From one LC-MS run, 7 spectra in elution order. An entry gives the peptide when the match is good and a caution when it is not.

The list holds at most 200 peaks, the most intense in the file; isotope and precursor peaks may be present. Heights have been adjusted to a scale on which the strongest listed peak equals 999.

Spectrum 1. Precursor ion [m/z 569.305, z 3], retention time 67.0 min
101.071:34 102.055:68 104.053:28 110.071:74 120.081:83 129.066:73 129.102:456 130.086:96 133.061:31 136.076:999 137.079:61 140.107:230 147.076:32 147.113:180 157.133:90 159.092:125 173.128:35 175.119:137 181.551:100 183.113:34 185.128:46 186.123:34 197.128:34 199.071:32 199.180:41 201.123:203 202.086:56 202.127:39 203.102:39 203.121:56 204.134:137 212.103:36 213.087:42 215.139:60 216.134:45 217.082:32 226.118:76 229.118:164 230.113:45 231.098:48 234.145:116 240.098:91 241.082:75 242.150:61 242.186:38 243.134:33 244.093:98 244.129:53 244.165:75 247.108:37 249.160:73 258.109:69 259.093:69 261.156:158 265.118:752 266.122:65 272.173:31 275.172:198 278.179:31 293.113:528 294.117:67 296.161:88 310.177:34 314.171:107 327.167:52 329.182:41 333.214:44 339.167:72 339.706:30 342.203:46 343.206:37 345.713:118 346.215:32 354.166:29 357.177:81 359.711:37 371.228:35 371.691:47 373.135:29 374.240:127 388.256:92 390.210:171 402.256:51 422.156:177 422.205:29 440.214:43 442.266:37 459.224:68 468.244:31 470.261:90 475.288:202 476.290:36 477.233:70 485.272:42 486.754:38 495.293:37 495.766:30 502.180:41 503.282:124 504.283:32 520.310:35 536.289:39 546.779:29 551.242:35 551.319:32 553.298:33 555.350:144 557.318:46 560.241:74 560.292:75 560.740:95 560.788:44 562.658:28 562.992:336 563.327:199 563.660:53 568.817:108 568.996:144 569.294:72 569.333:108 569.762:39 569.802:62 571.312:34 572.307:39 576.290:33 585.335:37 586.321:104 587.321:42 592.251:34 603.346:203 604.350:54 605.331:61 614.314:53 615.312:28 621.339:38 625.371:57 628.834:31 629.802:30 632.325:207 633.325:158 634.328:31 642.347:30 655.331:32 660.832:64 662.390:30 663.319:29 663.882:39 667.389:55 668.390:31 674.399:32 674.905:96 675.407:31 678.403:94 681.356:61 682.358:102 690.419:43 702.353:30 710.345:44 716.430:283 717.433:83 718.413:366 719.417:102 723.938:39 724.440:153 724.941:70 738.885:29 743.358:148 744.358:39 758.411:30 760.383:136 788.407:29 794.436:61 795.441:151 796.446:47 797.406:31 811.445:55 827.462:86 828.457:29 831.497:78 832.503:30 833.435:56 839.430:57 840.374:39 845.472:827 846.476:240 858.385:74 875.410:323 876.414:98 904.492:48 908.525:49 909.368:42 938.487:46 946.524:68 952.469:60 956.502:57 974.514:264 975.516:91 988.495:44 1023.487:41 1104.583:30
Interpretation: IKEK[Propionyl]YIDQEELNK 0.85; IK[Propionyl]EKYIDQEELNK 0.05
Same sequence; the site is what is uncertain.
Share of listed intensity explained: 29%
Fragment matches for the first candidate: y1 (147.113); y2 (261.156); y3 (374.240); y4 (503.282); y5 (632.325); y6 (760.383); y7 (875.410); y8 (988.495); b2 (242.186); b3 (371.228); b4 (555.350); b4++ (278.179); b5 (718.413); b5++ (359.711); b6 (831.497); b7 (946.524); y1-H2O (129.102); y1-NH3 (130.086); y2-NH3 (244.129); y4-H2O (485.272); y5-H2O (614.314); y6-NH3 (743.358); y6-H2O++ (371.691); y7-NH3 (858.385); a5 (690.419); internal IDQ (357.177); internal DQE (373.135); internal KEK[Propionyl] (442.266); internal EK[Propionyl]Y-H2O (459.224); internal EK[Propionyl]Y (477.233); internal DQEE (502.180); internal KEK[Propionyl]Y (605.331); imm. Q (101.071); imm. E (102.055); imm. Y (136.076); imm. Y M+1 (137.079); y4 M+1 (504.283); y5-H2O M+1 (615.312); y5 M+1 (633.325); y5 M+2 (634.328); b5 M+1 (719.417); y6-NH3 M+1 (744.358); b6 M+1 (832.503); y7 M+1 (876.414)

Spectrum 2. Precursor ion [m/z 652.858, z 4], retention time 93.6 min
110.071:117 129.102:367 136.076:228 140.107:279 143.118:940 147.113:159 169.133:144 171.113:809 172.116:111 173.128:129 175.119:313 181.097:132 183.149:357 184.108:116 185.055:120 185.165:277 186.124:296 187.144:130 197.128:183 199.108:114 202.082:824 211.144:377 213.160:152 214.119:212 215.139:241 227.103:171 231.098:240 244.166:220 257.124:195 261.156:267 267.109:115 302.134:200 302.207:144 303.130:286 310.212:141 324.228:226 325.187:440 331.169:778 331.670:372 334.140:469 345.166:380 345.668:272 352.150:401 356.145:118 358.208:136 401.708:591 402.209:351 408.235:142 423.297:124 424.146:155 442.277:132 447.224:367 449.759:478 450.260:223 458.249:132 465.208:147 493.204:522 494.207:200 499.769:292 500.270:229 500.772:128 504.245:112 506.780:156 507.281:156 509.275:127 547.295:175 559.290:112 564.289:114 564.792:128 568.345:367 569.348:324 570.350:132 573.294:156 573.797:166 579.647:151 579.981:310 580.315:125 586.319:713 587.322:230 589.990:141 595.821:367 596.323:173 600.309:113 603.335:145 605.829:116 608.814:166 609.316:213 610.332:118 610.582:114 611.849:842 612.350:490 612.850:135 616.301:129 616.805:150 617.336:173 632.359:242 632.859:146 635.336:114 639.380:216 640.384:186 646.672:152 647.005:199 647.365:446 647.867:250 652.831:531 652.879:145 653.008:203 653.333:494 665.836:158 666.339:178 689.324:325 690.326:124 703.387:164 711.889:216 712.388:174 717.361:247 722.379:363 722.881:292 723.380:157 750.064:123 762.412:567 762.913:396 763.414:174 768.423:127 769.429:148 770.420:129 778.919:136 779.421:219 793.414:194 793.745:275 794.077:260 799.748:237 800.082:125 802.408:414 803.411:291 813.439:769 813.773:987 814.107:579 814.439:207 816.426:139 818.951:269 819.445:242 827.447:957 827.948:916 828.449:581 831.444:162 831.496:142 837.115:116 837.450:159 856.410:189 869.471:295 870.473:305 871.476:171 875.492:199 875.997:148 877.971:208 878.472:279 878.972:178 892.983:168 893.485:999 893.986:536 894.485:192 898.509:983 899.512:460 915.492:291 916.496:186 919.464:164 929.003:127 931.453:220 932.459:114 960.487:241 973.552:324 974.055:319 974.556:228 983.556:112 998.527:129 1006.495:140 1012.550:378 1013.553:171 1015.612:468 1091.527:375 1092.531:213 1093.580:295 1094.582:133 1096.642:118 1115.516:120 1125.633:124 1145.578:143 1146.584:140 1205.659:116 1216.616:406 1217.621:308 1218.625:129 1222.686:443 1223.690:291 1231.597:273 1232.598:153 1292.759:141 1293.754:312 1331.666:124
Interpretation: VAPEEHPVLLTEAPLNPK[Propionyl]ANREK 0.85
Share of listed intensity explained: 33%
Fragment matches: y1 (147.113); y5 (617.336); y7 (898.509); y7++ (449.759); y8 (1012.550); y8++ (506.780); y9 (1125.633); y10 (1222.686); y10++ (611.849); y10+++ (408.235); y11++ (647.365); y12++ (711.889); y13++ (762.412); y14++ (818.951); y15++ (875.492); y17++ (973.552); y21+++ (813.439); y21++++ (610.332); y22+++ (837.115); b2 (171.113); y1-H2O (129.102); y5-NH3 (600.309); y10-NH3 (1205.659); y10-NH3++ (603.335); a2 (143.118); internal TEA (302.134); internal PVL (310.212); internal PLN (325.187); internal PEE (356.145); internal PVLL (423.297); internal PEEH (493.204); internal PEEHPV (689.324); imm. H (110.071); b2 M+1 (172.116); y7++ M+1 (450.260); internal PEEH M+1 (494.207); y8++ M+1 (507.281); y21++++ M+1 (610.582); y10++ M+1 (612.350); y10++ M+2 (612.850); y11++ M+1 (647.867); internal PEEHPV M+1 (690.326); y12++ M+1 (712.388); y13++ M+1 (762.913); y13++ M+2 (763.414); y21+++ M+1 (813.773); y21+++ M+2 (814.107); y21+++ M+3 (814.439); y14++ M+1 (819.445); y22+++ M+1 (837.450); y15++ M+1 (875.997); y7 M+1 (899.512); y17++ M+1 (974.055); y17++ M+2 (974.556); y8 M+1 (1013.553); y10 M+1 (1223.690)

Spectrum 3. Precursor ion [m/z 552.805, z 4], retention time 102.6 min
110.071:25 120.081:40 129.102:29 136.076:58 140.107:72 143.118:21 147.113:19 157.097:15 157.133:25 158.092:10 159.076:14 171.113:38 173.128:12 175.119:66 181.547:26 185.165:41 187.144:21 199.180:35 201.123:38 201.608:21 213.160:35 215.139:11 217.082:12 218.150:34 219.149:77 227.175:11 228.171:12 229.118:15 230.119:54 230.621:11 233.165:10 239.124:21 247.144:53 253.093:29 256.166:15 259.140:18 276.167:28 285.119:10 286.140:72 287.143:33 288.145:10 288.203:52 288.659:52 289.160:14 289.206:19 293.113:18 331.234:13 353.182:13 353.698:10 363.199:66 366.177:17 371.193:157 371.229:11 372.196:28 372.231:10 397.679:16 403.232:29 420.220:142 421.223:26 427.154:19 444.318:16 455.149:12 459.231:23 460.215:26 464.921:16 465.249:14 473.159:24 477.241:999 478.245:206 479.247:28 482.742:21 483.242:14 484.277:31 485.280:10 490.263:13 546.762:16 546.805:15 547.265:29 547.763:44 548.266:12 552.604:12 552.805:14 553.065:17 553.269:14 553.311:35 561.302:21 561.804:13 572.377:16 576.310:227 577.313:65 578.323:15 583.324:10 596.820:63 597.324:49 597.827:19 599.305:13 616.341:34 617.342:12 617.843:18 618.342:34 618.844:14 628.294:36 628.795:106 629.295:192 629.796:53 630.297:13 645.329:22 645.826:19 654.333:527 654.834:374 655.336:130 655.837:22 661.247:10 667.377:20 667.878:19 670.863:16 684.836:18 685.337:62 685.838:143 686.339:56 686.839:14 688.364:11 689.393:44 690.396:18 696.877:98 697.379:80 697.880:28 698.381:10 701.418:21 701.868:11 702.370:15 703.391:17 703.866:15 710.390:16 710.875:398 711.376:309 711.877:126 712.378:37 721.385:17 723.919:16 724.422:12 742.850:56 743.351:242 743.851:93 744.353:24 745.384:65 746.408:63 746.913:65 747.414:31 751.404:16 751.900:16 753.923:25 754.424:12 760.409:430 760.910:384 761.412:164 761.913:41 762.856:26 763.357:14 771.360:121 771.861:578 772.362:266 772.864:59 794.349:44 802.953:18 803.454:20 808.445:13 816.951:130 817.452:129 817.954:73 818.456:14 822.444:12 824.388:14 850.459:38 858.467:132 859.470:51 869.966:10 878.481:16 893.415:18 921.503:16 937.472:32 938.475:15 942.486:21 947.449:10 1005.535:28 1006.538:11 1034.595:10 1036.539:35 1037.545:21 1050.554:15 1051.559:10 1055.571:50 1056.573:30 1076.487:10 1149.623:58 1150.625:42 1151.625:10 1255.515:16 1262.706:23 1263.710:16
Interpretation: DAK[Propionyl]LDKSQIHDIVLVGGSTR 0.90
Share of listed intensity explained: 56%
Fragment matches: y1 (175.119); y2 (276.167); y3 (363.199); y4 (420.220); y5 (477.241); y5++ (239.124); y6 (576.310); y6++ (288.659); y7 (689.393); b3 (371.193); b4 (484.277); b5 (599.305); b8 (942.486); b9 (1055.571); b10++ (596.820); b11++ (654.333); b12++ (710.875); b13++ (760.409); b14++ (816.951); y1-NH3 (158.092); y2-NH3 (259.140); y4-H2O++ (201.608); y5-H2O (459.231); y5-NH3 (460.215); y5-H2O++ (230.119); b3-H2O (353.182); b11-H2O++ (645.329); b12-H2O++ (701.868); b13-H2O++ (751.404); b14-NH3++ (808.445); a2 (159.076); prec++++ (552.805); internal VG-CO (129.102); internal VG (157.097); internal IV-CO (185.165); internal LD-CO (201.123); internal IV (213.160); internal AK[Propionyl]-CO (228.171); internal LD (229.118); internal HD (253.093); internal AK[Propionyl] (256.166); internal IHD (366.177); internal HDIV (465.249); imm. H (110.071); y5-H2O++ M+1 (230.621); y6++ M+1 (289.160); b3 M+1 (372.196); y4 M+1 (421.223); y5 M+1 (478.245); y5 M+2 (479.247); b4 M+1 (485.280); y6 M+1 (577.313); b10++ M+1 (597.324); b10++ M+2 (597.827); b11-H2O++ M+1 (645.826); b11++ M+1 (654.834); b11++ M+2 (655.336); b11++ M+3 (655.837); y7 M+1 (690.396); b12-H2O++ M+1 (702.370); b12++ M+1 (711.376); b12++ M+2 (711.877); b12++ M+3 (712.378); b13-H2O++ M+1 (751.900); b13++ M+1 (760.910); b13++ M+2 (761.412); b13++ M+3 (761.913); b14++ M+1 (817.452); b14++ M+2 (817.954); b14++ M+3 (818.456); b9 M+1 (1056.573)

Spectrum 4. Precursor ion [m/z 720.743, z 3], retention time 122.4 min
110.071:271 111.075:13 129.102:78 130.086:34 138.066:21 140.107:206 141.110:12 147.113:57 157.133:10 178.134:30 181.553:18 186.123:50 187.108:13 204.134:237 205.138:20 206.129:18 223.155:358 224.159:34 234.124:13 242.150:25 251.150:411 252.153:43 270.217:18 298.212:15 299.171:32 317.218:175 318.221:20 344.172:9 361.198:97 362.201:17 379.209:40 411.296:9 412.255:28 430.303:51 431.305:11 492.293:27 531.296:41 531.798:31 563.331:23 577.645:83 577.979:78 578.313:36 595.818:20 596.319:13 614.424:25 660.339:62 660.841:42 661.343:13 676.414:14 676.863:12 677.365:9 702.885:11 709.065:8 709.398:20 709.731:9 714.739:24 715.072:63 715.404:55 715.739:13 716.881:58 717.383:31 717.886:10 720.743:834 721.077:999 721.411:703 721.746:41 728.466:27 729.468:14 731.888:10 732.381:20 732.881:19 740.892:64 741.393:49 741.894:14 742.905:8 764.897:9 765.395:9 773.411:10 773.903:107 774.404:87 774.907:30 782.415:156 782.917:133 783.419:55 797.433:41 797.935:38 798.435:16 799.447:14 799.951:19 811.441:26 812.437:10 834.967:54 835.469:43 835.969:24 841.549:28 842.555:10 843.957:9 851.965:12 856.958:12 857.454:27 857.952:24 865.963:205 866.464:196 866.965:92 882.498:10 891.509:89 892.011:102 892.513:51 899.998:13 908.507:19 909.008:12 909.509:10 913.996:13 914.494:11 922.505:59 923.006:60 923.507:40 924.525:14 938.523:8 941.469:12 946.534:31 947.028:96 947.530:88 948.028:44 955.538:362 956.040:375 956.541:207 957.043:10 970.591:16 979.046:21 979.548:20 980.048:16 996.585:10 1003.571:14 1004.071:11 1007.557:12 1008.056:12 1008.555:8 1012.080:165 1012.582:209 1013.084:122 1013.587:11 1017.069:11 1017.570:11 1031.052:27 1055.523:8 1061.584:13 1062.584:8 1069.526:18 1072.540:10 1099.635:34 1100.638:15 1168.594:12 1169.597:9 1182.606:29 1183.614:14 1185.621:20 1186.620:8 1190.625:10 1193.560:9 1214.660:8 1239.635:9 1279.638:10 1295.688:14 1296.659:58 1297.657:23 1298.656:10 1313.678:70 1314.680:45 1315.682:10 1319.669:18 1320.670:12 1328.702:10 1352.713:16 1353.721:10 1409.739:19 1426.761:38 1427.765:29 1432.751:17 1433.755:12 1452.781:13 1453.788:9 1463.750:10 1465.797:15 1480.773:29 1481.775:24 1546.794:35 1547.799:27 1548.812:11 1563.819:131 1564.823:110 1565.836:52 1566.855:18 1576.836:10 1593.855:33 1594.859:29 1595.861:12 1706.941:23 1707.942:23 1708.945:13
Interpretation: HLQLAIRNDEELNK[Propionyl]LLGK 0.90
Share of listed intensity explained: 78%
Fragment matches: y1 (147.113); y2 (204.134); y3 (317.218); y4 (430.303); y5 (614.424); y6 (728.466); y7 (841.549); y8 (970.591); y9 (1099.635); y10 (1214.660); y11 (1328.702); y14++ (834.967); y15++ (891.509); y16++ (955.538); y17++ (1012.080); b2 (251.150); b3 (379.209); b4 (492.293); b5 (563.331); b6 (676.414); b9 (1061.584); b9++ (531.296); b10 (1190.625); b10++ (595.818); b11 (1319.669); b11++ (660.339); b12 (1432.751); b12++ (716.881); b13 (1546.794); b13++ (773.903); b14++ (865.963); b15++ (922.505); b16++ (979.046); b17++ (1007.557); y1-H2O (129.102); y1-NH3 (130.086); y2-H2O (186.123); y2-NH3 (187.108); y15-H2O++ (882.498); y16-H2O++ (946.534); y16-NH3++ (947.028); y17-NH3++ (1003.571); b3-H2O (361.198); b13-H2O++ (764.897); b13-NH3++ (765.395); b14-H2O++ (856.958); b14-NH3++ (857.454); b15-NH3++ (913.996); a2 (223.155); prec-H2O+++ (714.739); prec-NH3+++ (715.072); prec+++ (720.743); internal LQ (242.150); internal K[Propionyl]L-CO (270.217); internal K[Propionyl]L (298.212); internal NK[Propionyl] (299.171); internal K[Propionyl]LL (411.296); internal LNK[Propionyl] (412.255); imm. H (110.071); imm. H M+1 (111.075); y2 M+1 (205.138); a2 M+1 (224.159); b2 M+1 (252.153); y3 M+1 (318.221); b3-H2O M+1 (362.201); y4 M+1 (431.305); b9++ M+1 (531.798); b10++ M+1 (596.319); b11++ M+1 (660.841); b11++ M+2 (661.343); prec-NH3+++ M+1 (715.404); prec-NH3+++ M+2 (715.739); b12++ M+1 (717.383); b12++ M+2 (717.886); prec+++ M+1 (721.077); prec+++ M+2 (721.411); prec+++ M+3 (721.746); y6 M+1 (729.468); b13++ M+1 (774.404); b13++ M+2 (774.907); y14++ M+1 (835.469); y14++ M+2 (835.969); y7 M+1 (842.555); b14-NH3++ M+1 (857.952); b14++ M+1 (866.464); b14++ M+2 (866.965); y15++ M+1 (892.011); y15++ M+2 (892.513); b15-NH3++ M+1 (914.494); b15++ M+1 (923.006); b15++ M+2 (923.507); y16-NH3++ M+1 (947.530); y16-NH3++ M+2 (948.028); y16++ M+1 (956.040); y16++ M+2 (956.541); y16++ M+3 (957.043); b16++ M+1 (979.548); b16++ M+2 (980.048); y17-NH3++ M+1 (1004.071); b17++ M+1 (1008.056); b17++ M+2 (1008.555); y17++ M+1 (1012.582); y17++ M+2 (1013.084); y17++ M+3 (1013.587); b9 M+1 (1062.584); y9 M+1 (1100.638); b11 M+1 (1320.670); b12 M+1 (1433.755); b13 M+1 (1547.799); b13 M+2 (1548.812)

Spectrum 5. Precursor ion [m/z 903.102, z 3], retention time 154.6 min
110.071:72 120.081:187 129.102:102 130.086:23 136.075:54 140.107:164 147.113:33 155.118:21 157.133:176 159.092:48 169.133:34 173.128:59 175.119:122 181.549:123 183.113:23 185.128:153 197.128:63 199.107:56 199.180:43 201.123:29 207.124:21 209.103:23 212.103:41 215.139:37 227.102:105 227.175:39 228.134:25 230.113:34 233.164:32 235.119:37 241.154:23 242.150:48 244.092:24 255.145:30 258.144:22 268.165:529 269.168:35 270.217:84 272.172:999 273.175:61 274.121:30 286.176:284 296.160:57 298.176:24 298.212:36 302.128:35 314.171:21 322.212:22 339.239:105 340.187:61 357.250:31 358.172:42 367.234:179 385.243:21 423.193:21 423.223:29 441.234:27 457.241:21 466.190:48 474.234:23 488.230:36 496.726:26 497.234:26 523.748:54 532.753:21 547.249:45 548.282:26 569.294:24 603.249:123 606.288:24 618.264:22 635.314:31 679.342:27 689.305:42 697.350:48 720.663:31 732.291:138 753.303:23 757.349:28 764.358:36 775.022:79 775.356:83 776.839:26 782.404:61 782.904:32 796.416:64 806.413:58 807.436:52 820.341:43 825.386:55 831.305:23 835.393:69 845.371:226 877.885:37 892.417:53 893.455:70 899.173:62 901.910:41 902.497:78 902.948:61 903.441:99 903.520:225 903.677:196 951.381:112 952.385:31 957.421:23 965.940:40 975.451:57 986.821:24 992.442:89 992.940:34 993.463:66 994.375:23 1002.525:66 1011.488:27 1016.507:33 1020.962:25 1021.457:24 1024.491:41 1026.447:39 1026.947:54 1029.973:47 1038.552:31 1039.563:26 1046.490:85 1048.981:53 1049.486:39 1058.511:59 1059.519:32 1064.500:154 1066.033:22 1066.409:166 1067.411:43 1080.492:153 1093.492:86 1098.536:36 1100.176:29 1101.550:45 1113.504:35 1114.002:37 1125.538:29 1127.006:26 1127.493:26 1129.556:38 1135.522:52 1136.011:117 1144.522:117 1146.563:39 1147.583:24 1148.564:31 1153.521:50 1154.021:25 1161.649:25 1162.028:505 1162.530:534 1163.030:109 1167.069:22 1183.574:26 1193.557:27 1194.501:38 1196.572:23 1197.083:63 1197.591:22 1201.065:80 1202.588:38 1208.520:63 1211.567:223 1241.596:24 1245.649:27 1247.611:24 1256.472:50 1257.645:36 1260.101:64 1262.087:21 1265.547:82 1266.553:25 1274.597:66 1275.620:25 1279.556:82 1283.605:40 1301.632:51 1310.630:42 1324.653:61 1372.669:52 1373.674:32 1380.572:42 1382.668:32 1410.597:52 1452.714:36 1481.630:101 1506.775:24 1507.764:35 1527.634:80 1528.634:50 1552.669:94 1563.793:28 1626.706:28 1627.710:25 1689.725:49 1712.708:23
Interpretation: ALTVPELTQQVFDAKN[Deamidated]MMAAC[Carbamidomethyl]DPR 0.99
Share of listed intensity explained: 46%
Fragment matches: y1 (175.119); y2 (272.172); y4++ (274.121); y5 (618.264); y6 (689.305); y7 (820.341); y8 (951.381); y9 (1066.409); y10 (1194.501); y11 (1265.547); y12 (1380.572); y13 (1527.634); y14 (1626.706); y15++ (877.885); y17++ (992.442); y18++ (1048.981); y19++ (1113.504); y20++ (1162.028); y21++ (1211.567); y22++ (1262.087); b2 (185.128); b3 (286.176); b4 (385.243); y2-NH3 (255.145); y20-NH3++ (1153.521); b3-H2O (268.165); b4-H2O (367.234); a2 (157.133); a4 (357.250); internal VP-CO (169.133); internal TV-CO (173.128); internal TV-H2O (183.113); internal VP (197.128); internal PE-CO (199.107); internal TV (201.123); internal TQ-H2O (212.103); internal LT (215.139); internal PE (227.102); internal QV (228.134); internal TQ (230.113); internal TVP (298.176); internal PEL (340.187); internal TQQ (358.172); internal PELT (441.234); internal TQQV (457.241); internal PELTQ (569.294); internal PELTQQ (697.350); imm. F (120.081); b3-H2O M+1 (269.168); y2 M+1 (273.175); y8 M+1 (952.385); y17++ M+1 (992.940); y18++ M+1 (1049.486); y9 M+1 (1067.411); y19++ M+1 (1114.002); y20-NH3++ M+1 (1154.021); y20++ M+1 (1162.530); y20++ M+2 (1163.030); y11 M+1 (1266.553); y13 M+1 (1528.634); y14 M+1 (1627.710)

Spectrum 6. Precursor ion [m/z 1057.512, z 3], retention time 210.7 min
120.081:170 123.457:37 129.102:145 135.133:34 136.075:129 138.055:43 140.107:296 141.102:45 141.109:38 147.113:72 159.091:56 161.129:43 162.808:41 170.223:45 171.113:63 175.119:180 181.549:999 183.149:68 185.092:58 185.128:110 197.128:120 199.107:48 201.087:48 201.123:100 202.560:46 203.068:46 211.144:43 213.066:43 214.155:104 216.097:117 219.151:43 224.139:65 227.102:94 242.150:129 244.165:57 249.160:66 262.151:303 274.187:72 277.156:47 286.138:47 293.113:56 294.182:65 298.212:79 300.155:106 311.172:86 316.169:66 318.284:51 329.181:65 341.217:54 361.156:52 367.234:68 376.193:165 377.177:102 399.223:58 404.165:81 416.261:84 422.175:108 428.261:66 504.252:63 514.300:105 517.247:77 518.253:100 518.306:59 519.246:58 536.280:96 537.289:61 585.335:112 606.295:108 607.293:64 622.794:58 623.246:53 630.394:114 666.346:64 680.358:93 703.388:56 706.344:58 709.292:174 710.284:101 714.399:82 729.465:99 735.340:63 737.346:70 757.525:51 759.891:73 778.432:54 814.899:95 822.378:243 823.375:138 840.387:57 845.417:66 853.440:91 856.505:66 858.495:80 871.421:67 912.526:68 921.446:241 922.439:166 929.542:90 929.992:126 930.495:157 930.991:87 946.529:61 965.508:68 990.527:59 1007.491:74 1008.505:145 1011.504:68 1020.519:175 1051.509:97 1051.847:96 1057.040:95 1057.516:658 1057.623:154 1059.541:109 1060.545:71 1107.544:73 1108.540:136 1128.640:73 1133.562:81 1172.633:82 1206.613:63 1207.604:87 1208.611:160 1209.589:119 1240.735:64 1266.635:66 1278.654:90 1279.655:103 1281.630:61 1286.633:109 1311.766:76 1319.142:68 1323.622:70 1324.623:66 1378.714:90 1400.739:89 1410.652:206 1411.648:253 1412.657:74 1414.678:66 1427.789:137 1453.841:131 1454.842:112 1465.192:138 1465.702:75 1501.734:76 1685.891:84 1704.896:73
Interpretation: QLYEEEIRELQSQ[Deamidated]ISDTSVVLSMDNSR 0.60; QLYEEEIRELQ[Deamidated]SQISDTSVVLSMDNSR 0.35
Same sequence; the site is what is uncertain.
Fragment matches for the first candidate: y1 (175.119); y2 (262.151); y3 (376.193); y6 (709.292); y7 (822.378); y8 (921.446); y9 (1020.519); y10 (1107.544); y12 (1323.622); y13 (1410.652); y20++ (1133.562); y23++ (1319.142); y25++ (1465.192); b2 (242.150); b2-H2O (224.139); b10-NH3 (1286.633); b11-NH3 (1414.678); a2 (214.155); prec-H2O+++ (1051.509); prec+++ (1057.516); internal LQS-H2O (311.172); internal LQS (329.181); imm. Y (136.075); y7 M+1 (823.375); prec-H2O+++ M+1 (1051.847); y12 M+1 (1324.623); y13 M+1 (1411.648); y13 M+2 (1412.657); y25++ M+1 (1465.702)

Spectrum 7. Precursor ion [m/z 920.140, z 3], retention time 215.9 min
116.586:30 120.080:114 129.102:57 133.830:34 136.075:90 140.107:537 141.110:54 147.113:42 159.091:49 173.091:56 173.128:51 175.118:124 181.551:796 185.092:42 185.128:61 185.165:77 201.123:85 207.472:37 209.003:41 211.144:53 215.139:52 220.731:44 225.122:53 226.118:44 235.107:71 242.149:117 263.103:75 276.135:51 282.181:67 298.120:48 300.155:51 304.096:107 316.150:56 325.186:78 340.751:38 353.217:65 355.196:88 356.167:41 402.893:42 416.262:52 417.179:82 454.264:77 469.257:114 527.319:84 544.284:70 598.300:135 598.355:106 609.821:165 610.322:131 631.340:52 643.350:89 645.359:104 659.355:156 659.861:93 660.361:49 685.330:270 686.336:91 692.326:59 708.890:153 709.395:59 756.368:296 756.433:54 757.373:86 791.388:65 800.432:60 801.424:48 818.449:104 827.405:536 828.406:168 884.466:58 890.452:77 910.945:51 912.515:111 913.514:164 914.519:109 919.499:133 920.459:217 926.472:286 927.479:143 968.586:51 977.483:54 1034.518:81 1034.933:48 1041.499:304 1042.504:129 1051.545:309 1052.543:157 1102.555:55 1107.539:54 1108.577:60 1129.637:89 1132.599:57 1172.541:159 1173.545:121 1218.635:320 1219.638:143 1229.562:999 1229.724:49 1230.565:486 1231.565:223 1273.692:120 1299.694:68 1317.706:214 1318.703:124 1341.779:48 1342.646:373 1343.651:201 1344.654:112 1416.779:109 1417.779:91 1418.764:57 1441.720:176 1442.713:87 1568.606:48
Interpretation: TAIGK[Propionyl]AGYTDK[Propionyl]VVIGMDVAASEFFR 0.75
Fragment matches: y1 (175.118); y3 (469.257); y4 (598.300); y5 (685.330); y6 (756.368); y7 (827.405); y8 (926.472); y9 (1041.499); y10 (1172.541); y11 (1229.562); y12 (1342.646); y13 (1441.720); b2 (173.091); b5 (527.319); b6 (598.355); b8 (818.449); b10 (1034.518); b11 (1218.635); b11++ (609.821); b12 (1317.706); b12++ (659.355); b13 (1416.779); b13++ (708.890); y20-H2O++ (1107.539); b4-H2O (325.186); b8-H2O (800.432); b12-H2O (1299.694); b14-H2O++ (756.433); internal AI (185.128); internal GK[Propionyl] (242.149); internal DK[Propionyl] (300.155); internal GMD (304.096); internal IGMD (417.179); imm. F (120.080); imm. Y (136.075); b11++ M+1 (610.322); b12++ M+1 (659.861); b12++ M+2 (660.361); y5 M+1 (686.336); b13++ M+1 (709.395); y6 M+1 (757.373); y7 M+1 (828.406); y8 M+1 (927.479); y9 M+1 (1042.504); y10 M+1 (1173.545); b11 M+1 (1219.638); y11 M+1 (1230.565); y11 M+2 (1231.565); b12 M+1 (1318.703); y12 M+1 (1343.651); y12 M+2 (1344.654); b13 M+1 (1417.779); y13 M+1 (1442.713)

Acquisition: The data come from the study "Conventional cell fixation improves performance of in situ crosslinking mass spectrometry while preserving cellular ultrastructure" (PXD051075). Species in the dataset: Escherichia coli and Homo sapiens. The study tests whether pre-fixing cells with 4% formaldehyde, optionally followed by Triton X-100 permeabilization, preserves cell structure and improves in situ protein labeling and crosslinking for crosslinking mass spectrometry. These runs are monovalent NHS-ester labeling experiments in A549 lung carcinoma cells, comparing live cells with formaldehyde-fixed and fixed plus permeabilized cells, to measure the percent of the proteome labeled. Sample conditions: strain: A549; material: cells; treatment: 4% formaldehyde fixation; dose: 1 mM labeling reagent; time: 30 min labeling; medium: Ham's F-12K with 10% FBS. Proteolytic enzyme: trypsin. Mass spectrometer: Orbitrap Eclipse. Fragmentation method: HCD.